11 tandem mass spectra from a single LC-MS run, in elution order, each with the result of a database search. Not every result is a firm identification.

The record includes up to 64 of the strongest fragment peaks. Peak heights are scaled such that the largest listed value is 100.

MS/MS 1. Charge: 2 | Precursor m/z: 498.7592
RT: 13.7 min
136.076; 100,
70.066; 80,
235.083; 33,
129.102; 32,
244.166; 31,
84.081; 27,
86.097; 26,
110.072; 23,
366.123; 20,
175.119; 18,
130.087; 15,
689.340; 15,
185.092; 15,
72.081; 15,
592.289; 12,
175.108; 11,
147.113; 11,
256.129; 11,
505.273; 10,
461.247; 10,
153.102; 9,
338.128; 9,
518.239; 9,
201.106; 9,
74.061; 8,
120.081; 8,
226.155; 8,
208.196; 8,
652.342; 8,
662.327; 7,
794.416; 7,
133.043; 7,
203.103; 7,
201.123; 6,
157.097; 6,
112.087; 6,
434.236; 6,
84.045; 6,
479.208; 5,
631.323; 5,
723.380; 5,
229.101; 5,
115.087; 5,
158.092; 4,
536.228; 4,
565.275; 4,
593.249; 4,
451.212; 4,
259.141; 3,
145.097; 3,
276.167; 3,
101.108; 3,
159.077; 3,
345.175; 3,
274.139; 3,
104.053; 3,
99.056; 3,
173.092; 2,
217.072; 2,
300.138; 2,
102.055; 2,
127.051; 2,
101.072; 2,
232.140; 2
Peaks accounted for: a1 74.061, Imm-R-NH3 112.087, Imm-F 120.081, y1-NH3 158.092, a2 175.108, y1 175.119, b2-H2O 185.092, b2 203.103, b3-H2O 256.129, y2-NH3 259.141, b3 274.139, y2 276.167, b4 345.175, y5 505.273, y6 652.342, y7 723.380, y8 794.416
Top candidate: TTAAFGTATR
Assignment confidence: 0.99
Runners-up: -
Modifications: none | Molecular formula: C42H69N13O15 | Bonds covered: 6 of 9 | Order taken from the database: G6-A8

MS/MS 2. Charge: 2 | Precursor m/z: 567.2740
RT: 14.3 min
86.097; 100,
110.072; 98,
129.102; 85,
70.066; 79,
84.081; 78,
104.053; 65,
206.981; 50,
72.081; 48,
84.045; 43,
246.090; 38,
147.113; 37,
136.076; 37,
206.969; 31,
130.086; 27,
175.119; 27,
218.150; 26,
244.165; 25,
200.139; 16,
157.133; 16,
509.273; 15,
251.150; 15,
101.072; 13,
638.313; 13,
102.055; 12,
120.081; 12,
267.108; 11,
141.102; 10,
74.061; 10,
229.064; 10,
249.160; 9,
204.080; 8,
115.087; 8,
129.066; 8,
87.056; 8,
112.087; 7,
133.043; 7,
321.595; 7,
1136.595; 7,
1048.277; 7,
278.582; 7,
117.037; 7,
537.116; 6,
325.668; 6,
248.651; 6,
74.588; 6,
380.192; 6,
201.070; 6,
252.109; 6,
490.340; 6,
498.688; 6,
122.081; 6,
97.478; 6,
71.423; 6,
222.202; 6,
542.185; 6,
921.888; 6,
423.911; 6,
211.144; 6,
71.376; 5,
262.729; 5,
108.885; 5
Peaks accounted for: Imm-E-H2O 84.045, Imm-K-NH3 84.081, Imm-L/I 86.097, Imm-N 87.056, Imm-Q 101.072, Imm-E 102.055, Imm-M 104.053, Imm-H 110.072, y1-H2O 129.102, y1-NH3 130.086, Imm-Y 136.076, y1 147.113, y2-H2O 200.139, y2 218.150, b2-NH3 229.064, b2 246.090, int LHE 380.192, y4 509.273, y5 638.313
Top candidate: MNLHEYQAK
Assignment confidence: 0.80
Runners-up: -

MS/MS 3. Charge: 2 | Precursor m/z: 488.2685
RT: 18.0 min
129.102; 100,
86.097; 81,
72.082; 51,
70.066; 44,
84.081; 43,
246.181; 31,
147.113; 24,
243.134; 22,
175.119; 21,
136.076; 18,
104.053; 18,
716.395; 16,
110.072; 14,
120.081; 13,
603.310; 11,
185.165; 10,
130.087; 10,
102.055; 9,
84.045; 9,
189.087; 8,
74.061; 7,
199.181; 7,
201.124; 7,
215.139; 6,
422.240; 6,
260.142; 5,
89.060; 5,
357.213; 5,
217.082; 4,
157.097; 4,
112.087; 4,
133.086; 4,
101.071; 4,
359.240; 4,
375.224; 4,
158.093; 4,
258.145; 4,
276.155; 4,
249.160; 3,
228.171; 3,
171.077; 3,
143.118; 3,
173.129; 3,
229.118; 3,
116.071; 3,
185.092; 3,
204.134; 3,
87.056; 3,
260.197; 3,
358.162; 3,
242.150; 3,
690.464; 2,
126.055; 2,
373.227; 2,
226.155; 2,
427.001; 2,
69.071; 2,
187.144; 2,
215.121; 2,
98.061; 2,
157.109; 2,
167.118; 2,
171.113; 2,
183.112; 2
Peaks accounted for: no assignments
Top candidate: none found

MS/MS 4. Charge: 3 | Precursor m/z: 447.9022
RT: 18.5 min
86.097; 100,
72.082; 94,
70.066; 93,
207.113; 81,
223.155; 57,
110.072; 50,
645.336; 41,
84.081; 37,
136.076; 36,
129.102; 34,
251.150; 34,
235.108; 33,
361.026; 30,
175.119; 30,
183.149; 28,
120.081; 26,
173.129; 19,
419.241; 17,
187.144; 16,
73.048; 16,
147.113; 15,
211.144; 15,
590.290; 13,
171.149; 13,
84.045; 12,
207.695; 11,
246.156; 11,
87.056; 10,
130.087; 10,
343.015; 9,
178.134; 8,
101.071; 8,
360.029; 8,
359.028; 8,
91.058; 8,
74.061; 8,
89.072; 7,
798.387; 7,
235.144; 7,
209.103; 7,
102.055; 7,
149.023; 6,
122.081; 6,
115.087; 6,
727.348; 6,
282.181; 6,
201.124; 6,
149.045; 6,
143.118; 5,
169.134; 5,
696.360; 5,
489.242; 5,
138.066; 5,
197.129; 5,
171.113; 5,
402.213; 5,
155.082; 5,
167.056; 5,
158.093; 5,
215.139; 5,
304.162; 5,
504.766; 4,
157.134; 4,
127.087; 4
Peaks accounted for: Imm-P 70.066, Imm-V 72.082, Imm-T 74.061, Imm-E-H2O 84.045, Imm-L/I 86.097, Imm-N 87.056, Imm-E 102.055, Imm-H 110.072, Imm-F 120.081, y1-NH3 158.093, int VP-CO 169.134, y1 175.119, int PL-CO 183.149, int VP 197.129, a2 207.113, int AH 209.103, int PL 211.144, b2 235.108, y2 246.156, int PLA 282.181, int PLAH 419.241, y4 489.242, y9++ 504.766, y5 590.290, y6 727.348, y7 798.387
Top candidate: SFVPLAHTNEAR
Assignment confidence: 0.99
Runners-up: -
Modifications: none | Molecular formula: C59H92N18O18 | Bonds covered: 8 of 11 | Order taken from the database: S1-F2, P4-L5, N9-E10

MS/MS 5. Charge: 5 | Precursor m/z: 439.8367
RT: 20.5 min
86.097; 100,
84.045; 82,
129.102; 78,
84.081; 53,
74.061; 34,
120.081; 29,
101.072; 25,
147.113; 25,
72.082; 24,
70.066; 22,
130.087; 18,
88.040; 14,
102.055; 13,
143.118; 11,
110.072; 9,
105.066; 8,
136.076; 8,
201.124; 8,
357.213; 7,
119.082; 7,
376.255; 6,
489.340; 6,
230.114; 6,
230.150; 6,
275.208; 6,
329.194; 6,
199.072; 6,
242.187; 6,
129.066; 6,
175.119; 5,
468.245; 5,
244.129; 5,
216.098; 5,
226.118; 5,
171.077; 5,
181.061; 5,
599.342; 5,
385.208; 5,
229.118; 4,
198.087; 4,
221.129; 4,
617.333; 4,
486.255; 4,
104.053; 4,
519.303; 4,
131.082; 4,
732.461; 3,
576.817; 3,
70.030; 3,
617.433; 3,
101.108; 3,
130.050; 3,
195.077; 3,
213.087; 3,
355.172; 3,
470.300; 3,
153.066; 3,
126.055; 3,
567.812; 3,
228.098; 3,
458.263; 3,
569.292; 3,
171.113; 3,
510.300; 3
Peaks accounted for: y1++ 74.061, Imm-E-H2O 84.045, Imm-K-NH3 84.081, Imm-L/I 86.097, Imm-D 88.040, Imm-Q 101.072, Imm-K 101.108, Imm-E 102.055, Imm-F 120.081, y1-H2O 129.102, y1-NH3 130.087, y1 147.113, b2 242.187, y2 275.208, b3 357.213, y3 376.255, int DKLT 458.263, b4 470.300, int KDLE 486.255, y4 489.340, y9-H2O++ 510.300, y9++ 519.303, y10-H2O++ 567.812, y10++ 576.817, b5 599.342, y5 617.433, y6 732.461
Top candidate: LKDLETQSQDGTFDKLTKK
Assignment confidence: 0.99
Runners-up: -
Modifications: none | Molecular formula: C95H159N25O34 | Bonds covered: 12 of 18 | Order taken from the database: L1-K2, T6-Q9, G11-F13

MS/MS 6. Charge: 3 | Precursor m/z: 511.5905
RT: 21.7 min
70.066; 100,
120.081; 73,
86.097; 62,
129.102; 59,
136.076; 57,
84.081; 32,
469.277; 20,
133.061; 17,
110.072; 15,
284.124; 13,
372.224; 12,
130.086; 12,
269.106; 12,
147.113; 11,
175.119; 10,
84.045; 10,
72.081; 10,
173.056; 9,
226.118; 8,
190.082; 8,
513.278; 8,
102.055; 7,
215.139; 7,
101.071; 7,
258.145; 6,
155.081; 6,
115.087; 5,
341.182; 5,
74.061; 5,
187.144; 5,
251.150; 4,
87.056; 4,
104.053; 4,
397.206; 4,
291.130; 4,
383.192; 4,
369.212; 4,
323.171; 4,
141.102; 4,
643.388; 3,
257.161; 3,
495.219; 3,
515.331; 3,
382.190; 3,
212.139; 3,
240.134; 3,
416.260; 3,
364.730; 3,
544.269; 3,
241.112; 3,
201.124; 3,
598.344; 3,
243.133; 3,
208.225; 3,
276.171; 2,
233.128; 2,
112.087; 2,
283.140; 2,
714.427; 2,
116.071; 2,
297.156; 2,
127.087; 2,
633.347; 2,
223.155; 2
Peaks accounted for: Imm-P 70.066, y1++ 74.061, Imm-Q-NH3 84.045, Imm-K-NH3 84.081, Imm-N 87.056, Imm-Q 101.071, Imm-F 120.081, y1-H2O 129.102, y1-NH3 130.086, Imm-Y 136.076, y1 147.113, y2-H2O 257.161, y2-NH3 258.145, b2 276.171, y3 372.224
Top candidate: KFSWNFYSTPQK
Assignment confidence: 0.45
Runners-up: -

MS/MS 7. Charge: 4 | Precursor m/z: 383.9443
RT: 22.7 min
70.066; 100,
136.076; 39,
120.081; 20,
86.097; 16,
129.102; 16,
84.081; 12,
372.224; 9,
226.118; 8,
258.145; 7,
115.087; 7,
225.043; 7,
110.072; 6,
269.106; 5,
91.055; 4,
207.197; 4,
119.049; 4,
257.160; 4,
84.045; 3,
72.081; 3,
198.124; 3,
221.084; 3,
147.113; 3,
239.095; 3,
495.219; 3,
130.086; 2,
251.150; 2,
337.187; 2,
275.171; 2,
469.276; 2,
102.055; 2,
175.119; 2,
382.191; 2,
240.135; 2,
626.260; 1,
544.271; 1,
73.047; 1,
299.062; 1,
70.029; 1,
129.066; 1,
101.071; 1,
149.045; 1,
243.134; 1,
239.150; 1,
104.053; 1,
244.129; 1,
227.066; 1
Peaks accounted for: Imm-P 70.066, Imm-Q-NH3 84.045, Imm-K-NH3 84.081, Imm-Q 101.071, Imm-F 120.081, y1-H2O 129.102, y1-NH3 130.086, Imm-Y 136.076, y1 147.113, int PQ-CO 198.124, int PQ 226.118, y2-H2O 257.160, y2-NH3 258.145, y2 275.171, y3 372.224
Top candidate: KFSWNFYSTPQK
Assignment confidence: 0.90
Runners-up: -
Modifications: none | Molecular formula: C74H101N17O19 | Bonds covered: 3 of 11 | Order taken from the database: K1-T9

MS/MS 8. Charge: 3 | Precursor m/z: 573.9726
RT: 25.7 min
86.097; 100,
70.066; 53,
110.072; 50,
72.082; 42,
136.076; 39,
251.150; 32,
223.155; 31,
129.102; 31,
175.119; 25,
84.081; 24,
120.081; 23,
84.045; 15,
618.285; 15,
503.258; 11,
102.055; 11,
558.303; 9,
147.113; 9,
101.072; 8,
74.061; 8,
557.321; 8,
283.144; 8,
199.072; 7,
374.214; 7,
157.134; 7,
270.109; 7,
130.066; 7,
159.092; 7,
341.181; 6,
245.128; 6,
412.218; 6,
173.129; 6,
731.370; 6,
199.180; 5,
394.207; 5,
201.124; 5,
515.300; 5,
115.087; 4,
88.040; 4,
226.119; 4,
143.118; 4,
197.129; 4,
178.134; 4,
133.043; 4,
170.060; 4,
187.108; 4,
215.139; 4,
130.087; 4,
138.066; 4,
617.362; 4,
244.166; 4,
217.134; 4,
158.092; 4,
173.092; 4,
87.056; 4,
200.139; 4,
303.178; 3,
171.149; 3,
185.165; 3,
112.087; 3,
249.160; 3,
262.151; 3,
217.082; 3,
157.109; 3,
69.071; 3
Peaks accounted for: Imm-P 70.066, Imm-V 72.082, Imm-E-H2O 84.045, Imm-K-NH3 84.081, Imm-L/I 86.097, Imm-D 88.040, Imm-E 102.055, Imm-H 110.072, Imm-R-NH3 112.087, y1-H2O 157.109, y1-NH3 158.092, y1 175.119, int KA 200.139, a2 223.155, b2 251.150, y3 303.178, int PDK 341.181, y4 374.214, int PDKA 412.218, y5 503.258, y6 618.285, y7 731.370
Top candidate: HLPDKAIDVIDEAGAR
Assignment confidence: 0.90
Runners-up: -
Modifications: none | Molecular formula: C74H122N22O25 | Bonds covered: 7 of 15 | Order taken from the database: H1-L2, P3-V9, G14-A15

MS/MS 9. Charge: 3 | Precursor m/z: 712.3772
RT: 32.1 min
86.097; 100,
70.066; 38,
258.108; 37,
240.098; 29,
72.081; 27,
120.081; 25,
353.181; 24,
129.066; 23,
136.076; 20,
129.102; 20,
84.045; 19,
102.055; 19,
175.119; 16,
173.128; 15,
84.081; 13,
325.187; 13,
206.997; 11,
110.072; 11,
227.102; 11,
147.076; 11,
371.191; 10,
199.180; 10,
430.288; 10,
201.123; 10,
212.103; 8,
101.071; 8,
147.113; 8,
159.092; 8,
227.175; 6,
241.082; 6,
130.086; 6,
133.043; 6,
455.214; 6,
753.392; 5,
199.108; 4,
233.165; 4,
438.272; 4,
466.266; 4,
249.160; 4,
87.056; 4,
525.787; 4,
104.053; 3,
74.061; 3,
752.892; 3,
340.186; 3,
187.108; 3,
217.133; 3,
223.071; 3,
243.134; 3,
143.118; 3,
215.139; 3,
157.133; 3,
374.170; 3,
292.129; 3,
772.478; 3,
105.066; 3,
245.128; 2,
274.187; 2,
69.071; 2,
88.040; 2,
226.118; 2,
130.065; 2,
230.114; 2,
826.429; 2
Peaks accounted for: Imm-P 70.066, Imm-V 72.081, Imm-E-H2O 84.045, Imm-K-NH3 84.081, Imm-L/I 86.097, Imm-D 88.040, Imm-Q 101.071, a1 102.055, Imm-F 120.081, Imm-Y 136.076, y1 175.119, int PE-CO 199.108, int II-CO 199.180, int EI-CO 215.139, int FP-CO 217.133, int PE 227.102, int II 227.175, a2 230.114, b2-H2O 240.098, b2-NH3 241.082, int EI 243.134, int FP 245.128, b2 258.108, y2 274.187, int PEI 340.186, b3-H2O 353.181, b3 371.191, int FPE 374.170, y3 430.288, int PEID 455.214, b4-H2O 466.266, y8++ 525.787, y12++ 752.892, y12++ isotope 753.392, y6 772.478, y13++ 826.429
Top candidate: EQIIFPEIDYDKVDRVR
Assignment confidence: 0.99
Runners-up: -
Modifications: none | Molecular formula: C96H151N25O30 | Bonds covered: 9 of 16 | Order taken from the database: E1-Q2, P6-D9, Y10-D11, K12-D14

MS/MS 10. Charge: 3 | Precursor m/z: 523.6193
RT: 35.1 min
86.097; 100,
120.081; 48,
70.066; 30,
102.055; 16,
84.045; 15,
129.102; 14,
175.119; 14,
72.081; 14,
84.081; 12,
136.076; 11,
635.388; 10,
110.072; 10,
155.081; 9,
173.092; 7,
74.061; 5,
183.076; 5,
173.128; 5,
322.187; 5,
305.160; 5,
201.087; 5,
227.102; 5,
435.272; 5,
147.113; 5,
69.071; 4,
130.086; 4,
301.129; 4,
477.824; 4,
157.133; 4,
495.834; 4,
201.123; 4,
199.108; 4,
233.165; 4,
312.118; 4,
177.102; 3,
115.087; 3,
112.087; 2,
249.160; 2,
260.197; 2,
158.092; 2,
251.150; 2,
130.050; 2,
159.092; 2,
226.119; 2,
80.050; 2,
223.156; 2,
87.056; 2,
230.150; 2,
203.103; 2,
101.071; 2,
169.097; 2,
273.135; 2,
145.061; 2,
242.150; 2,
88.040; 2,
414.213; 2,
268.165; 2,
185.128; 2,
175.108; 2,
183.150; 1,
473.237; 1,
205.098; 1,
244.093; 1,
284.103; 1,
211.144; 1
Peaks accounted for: a1 74.061, Imm-E-H2O 84.045, Imm-K-NH3 84.081, Imm-L/I 86.097, Imm-N 87.056, Imm-E 102.055, Imm-R-NH3 112.087, Imm-F 120.081, int GS 145.061, y1-NH3 158.092, int IS-CO 173.128, y1 175.119, int GF-CO 177.102, int IS 201.123, int GF 205.098, b2 230.150, int EN 244.093, y2-NH3 305.160, y2 322.187, y3 435.272, b4 473.237, y5 635.388
Top candidate: TKENLGSGFISLFR
Assignment confidence: 0.90
Runners-up: -
Modifications: none | Molecular formula: C71H113N19O21 | Bonds covered: 6 of 13 | Order taken from the database: T1-K2, E3-N4, L5-F9, I10-S11

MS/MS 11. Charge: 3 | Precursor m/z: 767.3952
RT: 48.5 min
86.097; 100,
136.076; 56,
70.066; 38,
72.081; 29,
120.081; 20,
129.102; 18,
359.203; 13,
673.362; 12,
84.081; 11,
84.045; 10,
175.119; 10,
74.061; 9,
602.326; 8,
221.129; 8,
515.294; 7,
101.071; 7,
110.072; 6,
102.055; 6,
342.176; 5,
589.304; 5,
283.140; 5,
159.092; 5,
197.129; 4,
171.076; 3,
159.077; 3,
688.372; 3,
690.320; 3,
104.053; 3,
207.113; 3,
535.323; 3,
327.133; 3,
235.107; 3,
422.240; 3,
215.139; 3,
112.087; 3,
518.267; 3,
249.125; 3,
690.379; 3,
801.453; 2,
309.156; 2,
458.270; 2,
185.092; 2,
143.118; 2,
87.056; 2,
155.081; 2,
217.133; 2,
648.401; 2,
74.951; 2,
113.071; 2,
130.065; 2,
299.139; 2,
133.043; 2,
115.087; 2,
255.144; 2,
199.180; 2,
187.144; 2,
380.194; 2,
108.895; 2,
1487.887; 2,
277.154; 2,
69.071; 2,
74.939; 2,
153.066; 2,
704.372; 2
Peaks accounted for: Imm-V 72.081, a1 74.061, Imm-Q-NH3 84.045, Imm-L/I 86.097, Imm-N 87.056, Imm-Q 101.071, Imm-R-NH3 112.087, Imm-F 120.081, Imm-C(cam) 133.043, Imm-Y 136.076, int SA 159.077, y1 175.119, int IT-CO 187.144, int IT-H2O 197.129, int FS-CO 207.113, int IT 215.139, a2 221.129, int FS 235.107, b2 249.125, y4 518.267, y5 589.304, y6 688.372, y7 801.453
Top candidate: TFSALGAYGC[Carbamidomethyl]SVITALVAQNTR
Assignment confidence: 0.90
Runners-up: -
Modifications: carbamidomethylation on C10 | Molecular formula: C100H162N28O32S | Bonds covered: 6 of 21 | Order taken from the database: T1-F2, S3-A15, Q19-T21

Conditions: The peptides come from proteins digested with trypsin. Instrument used: Q Exactive HF.